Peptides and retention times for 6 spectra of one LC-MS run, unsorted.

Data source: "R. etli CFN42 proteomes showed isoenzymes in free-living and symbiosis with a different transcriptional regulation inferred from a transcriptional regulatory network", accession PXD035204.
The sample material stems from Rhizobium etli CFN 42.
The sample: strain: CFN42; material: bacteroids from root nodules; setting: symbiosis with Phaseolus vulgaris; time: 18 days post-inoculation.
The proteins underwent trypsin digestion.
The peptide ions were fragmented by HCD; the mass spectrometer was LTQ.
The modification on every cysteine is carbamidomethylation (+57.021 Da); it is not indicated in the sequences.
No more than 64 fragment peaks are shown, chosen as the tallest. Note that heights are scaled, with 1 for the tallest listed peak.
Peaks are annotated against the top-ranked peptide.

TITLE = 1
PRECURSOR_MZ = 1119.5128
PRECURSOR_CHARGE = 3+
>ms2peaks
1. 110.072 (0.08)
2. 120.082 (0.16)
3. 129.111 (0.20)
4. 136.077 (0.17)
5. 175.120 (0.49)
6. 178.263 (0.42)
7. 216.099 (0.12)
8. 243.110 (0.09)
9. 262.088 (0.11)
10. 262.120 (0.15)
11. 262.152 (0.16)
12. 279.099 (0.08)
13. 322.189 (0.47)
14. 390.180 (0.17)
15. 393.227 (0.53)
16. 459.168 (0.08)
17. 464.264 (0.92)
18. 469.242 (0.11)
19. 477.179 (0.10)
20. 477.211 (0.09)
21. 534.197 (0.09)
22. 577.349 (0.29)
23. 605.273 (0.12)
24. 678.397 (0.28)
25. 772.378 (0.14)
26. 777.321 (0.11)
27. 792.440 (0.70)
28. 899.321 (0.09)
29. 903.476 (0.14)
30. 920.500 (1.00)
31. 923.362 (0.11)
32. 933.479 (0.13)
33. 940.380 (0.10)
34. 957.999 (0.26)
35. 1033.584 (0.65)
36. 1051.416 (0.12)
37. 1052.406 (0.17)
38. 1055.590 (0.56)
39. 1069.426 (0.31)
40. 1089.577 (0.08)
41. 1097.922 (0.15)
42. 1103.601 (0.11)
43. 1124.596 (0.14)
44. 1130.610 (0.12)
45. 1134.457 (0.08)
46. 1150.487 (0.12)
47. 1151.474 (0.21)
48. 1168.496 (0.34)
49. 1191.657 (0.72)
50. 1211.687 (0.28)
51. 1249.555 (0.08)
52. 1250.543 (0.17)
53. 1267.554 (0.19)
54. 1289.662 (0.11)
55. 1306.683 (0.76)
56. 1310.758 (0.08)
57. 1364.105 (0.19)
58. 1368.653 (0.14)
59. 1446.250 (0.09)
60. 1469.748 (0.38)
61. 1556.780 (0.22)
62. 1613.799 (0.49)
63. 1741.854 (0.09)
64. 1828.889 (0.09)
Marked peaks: 120.08 = F immonium, 136.08 = Y immonium, 175.12 = y1+, 216.10 = internal-QS, 243.11 = internal-NQ, 262.09 = internal-CT, 262.12 = b2+, 279.10 = internal-DY, 322.19 = y2+, 390.18 = b3+, 393.23 = y3+, 464.26 = y4+, 477.18 = internal-CTSQ, 477.21 = b4+, 577.35 = y5+, 605.27 = b5+, 678.40 = y6+, 777.32 = b7+, 792.44 = y7+, 903.48 = y8-NH3+, 920.50 = y8+, 923.36 = b8-NH3+, 940.38 = b8+, 1033.58 = y9+, 1051.42 = b9-H2O+, 1052.41 = b9-NH3+, 1069.43 = b9+, 1150.49 = b10-H2O+, 1151.47 = b10-NH3+, 1168.50 = b10+, 1191.66 = y11+, 1249.56 = b11-H2O+, 1250.54 = b11-NH3+, 1289.66 = y12-NH3+, 1306.68 = y12+, 1469.75 = y13+, 1556.78 = y14+, 1613.80 = y15+, 1741.85 = y16+, 1828.89 = y17+
Top candidate: FNQSQGDYEVVCTSQGSYDASLQNTIAAFR
ID confidence: almost certain, 99%
Retention time: 163.8 min

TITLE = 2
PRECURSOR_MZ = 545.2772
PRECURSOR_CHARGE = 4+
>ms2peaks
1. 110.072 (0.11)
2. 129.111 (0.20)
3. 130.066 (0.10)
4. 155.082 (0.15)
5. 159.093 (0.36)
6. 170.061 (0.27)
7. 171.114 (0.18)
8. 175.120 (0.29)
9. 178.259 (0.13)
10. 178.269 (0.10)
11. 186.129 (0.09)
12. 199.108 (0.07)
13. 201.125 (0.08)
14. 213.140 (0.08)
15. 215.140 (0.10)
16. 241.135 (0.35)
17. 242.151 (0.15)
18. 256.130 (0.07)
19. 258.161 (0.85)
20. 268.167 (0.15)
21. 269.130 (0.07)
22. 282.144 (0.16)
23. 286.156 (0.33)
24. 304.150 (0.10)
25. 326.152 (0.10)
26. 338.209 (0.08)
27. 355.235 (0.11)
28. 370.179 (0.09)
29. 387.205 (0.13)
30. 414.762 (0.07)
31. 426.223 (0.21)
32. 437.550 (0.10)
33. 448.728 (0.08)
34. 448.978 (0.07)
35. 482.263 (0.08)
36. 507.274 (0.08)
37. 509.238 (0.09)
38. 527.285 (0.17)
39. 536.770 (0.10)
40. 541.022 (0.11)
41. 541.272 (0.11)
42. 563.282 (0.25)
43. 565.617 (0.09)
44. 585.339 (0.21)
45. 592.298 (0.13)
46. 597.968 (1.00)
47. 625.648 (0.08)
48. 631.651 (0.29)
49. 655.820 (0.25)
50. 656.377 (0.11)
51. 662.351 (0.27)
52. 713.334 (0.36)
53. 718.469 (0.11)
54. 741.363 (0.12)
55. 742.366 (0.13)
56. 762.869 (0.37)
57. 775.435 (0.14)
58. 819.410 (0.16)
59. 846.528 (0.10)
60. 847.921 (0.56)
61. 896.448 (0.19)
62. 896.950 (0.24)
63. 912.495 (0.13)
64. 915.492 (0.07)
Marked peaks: 110.07 = H immonium, 155.08 = internal-PG, 159.09 = W immonium, 171.11 = internal-GL, 175.12 = y1+, 199.11 = internal-TP, 201.13 = internal-VT, 256.13 = internal-TPG, 258.16 = a2+, 268.17 = internal-PGL, 282.14 = y5++, 286.16 = b2+, 387.21 = b3+, 426.22 = y4+, 437.55 = y11+++, 448.73 = y16++++, 448.98 = y16++++ iso1, 482.26 = internal-PGLVD, 507.27 = y9++, 541.02 = precursor-NH3++++, 541.27 = precursor-NH3++++ iso1, 563.28 = y5+, 565.62 = y15+++, 597.97 = y16+++, 631.65 = y17+++, 655.82 = y11++, 662.35 = y6+, 713.33 = y12++, 762.87 = y13++, 775.44 = y7+, 819.41 = y14++, 847.92 = y15++, 896.45 = y16++, 896.95 = y16++ iso1, 912.50 = y8+
Top candidate: WVTPGLVDCHTHIVHGGHR
ID confidence: almost certain, 99%
Retention time: 65.0 min

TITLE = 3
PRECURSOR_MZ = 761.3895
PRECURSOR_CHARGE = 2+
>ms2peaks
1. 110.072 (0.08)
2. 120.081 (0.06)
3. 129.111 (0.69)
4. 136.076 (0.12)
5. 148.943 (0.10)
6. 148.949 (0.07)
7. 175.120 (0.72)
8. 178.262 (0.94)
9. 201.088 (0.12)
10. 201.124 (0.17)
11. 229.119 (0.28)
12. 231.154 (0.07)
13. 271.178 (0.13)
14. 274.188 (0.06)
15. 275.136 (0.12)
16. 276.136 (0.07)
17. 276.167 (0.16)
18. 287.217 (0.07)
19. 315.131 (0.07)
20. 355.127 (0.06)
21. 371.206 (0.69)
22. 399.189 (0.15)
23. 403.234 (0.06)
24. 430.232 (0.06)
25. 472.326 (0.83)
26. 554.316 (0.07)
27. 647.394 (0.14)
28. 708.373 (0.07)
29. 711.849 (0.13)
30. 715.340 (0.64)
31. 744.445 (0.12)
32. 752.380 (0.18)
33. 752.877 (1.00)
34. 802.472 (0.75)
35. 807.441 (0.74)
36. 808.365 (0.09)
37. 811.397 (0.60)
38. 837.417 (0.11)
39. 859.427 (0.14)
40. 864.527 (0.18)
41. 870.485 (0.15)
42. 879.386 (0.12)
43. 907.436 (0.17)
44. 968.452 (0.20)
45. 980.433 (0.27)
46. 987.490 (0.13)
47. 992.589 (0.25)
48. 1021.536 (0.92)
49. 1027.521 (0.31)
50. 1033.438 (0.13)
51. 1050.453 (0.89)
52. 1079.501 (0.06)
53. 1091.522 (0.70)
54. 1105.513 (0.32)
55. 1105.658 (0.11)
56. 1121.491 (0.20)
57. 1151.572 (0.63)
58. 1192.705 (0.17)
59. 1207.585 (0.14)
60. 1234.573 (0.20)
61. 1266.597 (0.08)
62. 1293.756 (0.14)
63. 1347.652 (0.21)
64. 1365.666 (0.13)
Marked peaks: 136.08 = Y immonium, 175.12 = y1+, 271.18 = y2-NH3+, 371.21 = b3+, 472.33 = y4+, 715.34 = b7+, 752.38 = precursor-H2O++, 752.88 = precursor-NH3++, 807.44 = y7+, 1050.45 = b10+, 1121.49 = b11+, 1151.57 = y11+, 1234.57 = b12+, 1266.60 = y12+, 1347.65 = b13+, 1365.67 = y13+
Top candidate: RVDAASDGYDAIIR
ID confidence: almost certain, 99%
Retention time: 81.5 min

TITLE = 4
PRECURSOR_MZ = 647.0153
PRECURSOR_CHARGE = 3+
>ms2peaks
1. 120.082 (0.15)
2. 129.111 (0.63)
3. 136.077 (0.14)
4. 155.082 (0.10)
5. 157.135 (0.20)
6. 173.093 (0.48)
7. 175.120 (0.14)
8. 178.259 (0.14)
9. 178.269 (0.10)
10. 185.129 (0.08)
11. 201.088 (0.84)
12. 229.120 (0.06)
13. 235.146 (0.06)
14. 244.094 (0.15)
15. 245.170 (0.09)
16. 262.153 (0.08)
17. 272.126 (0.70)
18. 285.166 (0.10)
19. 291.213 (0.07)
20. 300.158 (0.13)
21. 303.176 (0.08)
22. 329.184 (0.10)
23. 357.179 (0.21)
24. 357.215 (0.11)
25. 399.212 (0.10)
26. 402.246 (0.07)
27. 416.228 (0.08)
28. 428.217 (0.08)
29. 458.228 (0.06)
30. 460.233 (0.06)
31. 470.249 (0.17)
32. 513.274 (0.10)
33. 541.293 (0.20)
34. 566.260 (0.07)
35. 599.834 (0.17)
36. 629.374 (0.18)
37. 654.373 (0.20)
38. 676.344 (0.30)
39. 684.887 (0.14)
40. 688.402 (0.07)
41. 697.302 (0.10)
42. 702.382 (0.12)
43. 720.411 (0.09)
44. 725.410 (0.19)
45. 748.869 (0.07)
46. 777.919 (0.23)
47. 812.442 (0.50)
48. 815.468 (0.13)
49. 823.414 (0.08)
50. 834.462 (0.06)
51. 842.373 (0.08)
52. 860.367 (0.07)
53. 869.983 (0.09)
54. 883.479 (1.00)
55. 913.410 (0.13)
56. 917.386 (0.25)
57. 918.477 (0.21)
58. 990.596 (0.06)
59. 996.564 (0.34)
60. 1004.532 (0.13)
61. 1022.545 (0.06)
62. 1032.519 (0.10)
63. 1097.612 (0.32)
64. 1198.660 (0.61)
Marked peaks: 157.14 = internal-AI-CO, 173.09 = a2+, 175.12 = y1+, 185.13 = internal-AI, 201.09 = b2+, 229.12 = internal-ID, 244.09 = internal-DAG, 262.15 = y2+, 272.13 = b3+, 300.16 = internal-AID, 357.18 = internal-IDAG, 399.21 = y3+, 470.25 = y4+, 599.83 = y12++, 654.37 = y6+, 684.89 = y14++, 720.41 = y15++, 725.41 = y7+, 777.92 = y16++, 812.44 = y8+, 834.46 = y17++, 869.98 = y18++, 883.48 = y9+, 996.56 = y10+, 1097.61 = y11+, 1198.66 = y12+
Top candidate: AEAIDAGITTIASALAAHSR
ID confidence: almost certain, 99%
Retention time: 156.6 min

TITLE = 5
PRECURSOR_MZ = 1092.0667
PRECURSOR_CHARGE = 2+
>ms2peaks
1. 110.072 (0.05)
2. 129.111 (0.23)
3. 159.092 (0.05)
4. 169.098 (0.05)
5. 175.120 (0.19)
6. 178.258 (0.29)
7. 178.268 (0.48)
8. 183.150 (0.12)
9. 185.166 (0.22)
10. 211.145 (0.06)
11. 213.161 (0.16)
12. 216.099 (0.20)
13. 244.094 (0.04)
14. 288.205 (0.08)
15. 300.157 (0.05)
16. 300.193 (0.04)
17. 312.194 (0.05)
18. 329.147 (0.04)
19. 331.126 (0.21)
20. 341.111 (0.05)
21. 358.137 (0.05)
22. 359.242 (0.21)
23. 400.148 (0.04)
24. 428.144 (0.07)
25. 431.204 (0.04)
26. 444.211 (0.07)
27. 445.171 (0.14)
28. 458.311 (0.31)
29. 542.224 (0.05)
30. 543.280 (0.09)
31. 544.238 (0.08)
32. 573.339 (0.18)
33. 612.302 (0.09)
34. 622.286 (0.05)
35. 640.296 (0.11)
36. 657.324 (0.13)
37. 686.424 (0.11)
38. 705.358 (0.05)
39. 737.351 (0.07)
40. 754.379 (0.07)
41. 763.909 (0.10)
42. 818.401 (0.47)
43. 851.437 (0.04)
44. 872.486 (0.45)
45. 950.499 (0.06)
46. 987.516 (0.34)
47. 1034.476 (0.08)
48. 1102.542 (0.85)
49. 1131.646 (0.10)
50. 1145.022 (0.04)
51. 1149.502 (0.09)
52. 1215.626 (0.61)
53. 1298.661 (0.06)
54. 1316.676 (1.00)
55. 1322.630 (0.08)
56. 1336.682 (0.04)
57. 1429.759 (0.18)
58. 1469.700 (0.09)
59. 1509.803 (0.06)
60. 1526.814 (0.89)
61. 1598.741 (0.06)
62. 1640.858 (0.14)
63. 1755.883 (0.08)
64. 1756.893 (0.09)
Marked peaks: 175.12 = y1+, 183.15 = internal-PI-CO, 185.17 = a2+, 211.15 = internal-PI, 213.16 = b2+, 216.10 = internal-SQ, 244.09 = internal-QD, 288.21 = y2+, 300.16 = internal-GEI, 300.19 = b3+, 312.19 = internal-PIT, 331.13 = internal-SQD, 358.14 = internal-QDN, 359.24 = y3+, 444.21 = internal-ISQD, 445.17 = internal-SQDN, 458.31 = y4+, 543.28 = b5+, 573.34 = y5+, 640.30 = b6-NH3+, 657.32 = b6+, 686.42 = y6+, 737.35 = b7-NH3+, 754.38 = b7+, 763.91 = y14++, 872.49 = y8+, 950.50 = b9-H2O+, 987.52 = y9+, 1102.54 = y10+, 1215.63 = y11+, 1298.66 = y12-H2O+, 1316.68 = y12+, 1429.76 = y13+, 1526.81 = y14+, 1640.86 = y15+, 1755.88 = y16+, 1756.89 = y16+ iso1
Top candidate: VISQDNPITLDDGEIDVAIR
ID confidence: almost certain, 99%
Retention time: 155.9 min

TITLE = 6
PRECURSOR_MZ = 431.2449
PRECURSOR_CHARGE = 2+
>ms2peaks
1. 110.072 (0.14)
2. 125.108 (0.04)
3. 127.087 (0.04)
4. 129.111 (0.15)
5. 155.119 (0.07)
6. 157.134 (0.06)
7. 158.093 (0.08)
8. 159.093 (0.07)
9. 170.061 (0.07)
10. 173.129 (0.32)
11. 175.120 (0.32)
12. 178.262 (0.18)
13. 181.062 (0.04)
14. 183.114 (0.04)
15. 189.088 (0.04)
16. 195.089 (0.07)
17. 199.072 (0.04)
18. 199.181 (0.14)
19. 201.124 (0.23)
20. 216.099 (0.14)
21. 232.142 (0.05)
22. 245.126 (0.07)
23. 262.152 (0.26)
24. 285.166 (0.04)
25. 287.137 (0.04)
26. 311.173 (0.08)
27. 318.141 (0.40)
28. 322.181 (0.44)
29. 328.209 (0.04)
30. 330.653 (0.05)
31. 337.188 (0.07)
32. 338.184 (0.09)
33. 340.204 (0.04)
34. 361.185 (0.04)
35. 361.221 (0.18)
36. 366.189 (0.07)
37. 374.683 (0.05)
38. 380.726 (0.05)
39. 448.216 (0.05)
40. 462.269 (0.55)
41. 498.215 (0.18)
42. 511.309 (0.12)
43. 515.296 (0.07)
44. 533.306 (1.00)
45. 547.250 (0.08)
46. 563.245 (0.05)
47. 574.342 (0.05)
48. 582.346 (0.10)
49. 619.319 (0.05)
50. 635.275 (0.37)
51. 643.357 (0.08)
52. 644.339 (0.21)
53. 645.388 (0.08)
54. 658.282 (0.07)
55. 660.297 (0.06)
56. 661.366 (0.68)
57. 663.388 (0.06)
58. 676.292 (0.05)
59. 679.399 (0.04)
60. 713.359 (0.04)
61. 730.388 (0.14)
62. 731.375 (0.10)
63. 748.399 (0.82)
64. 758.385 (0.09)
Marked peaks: 158.09 = y1-NH3+, 173.13 = a2+, 175.12 = y1+, 183.11 = b2-H2O+, 201.12 = b2+, 216.10 = internal-SQ, 245.13 = y2-NH3+, 262.15 = y2+, 287.14 = internal-SQA, 311.17 = b3-H2O+, 322.18 = y6-H2O++, 361.22 = y3+, 366.19 = y7-NH3++, 462.27 = y4+, 515.30 = y5-H2O+, 533.31 = y5+, 643.36 = y6-H2O+, 644.34 = y6-NH3+, 661.37 = y6+, 730.39 = y7-H2O+, 731.38 = y7-NH3+, 748.40 = y7+
Top candidate: LSQATVSR
ID confidence: almost certain, 99%
Retention time: 31.4 min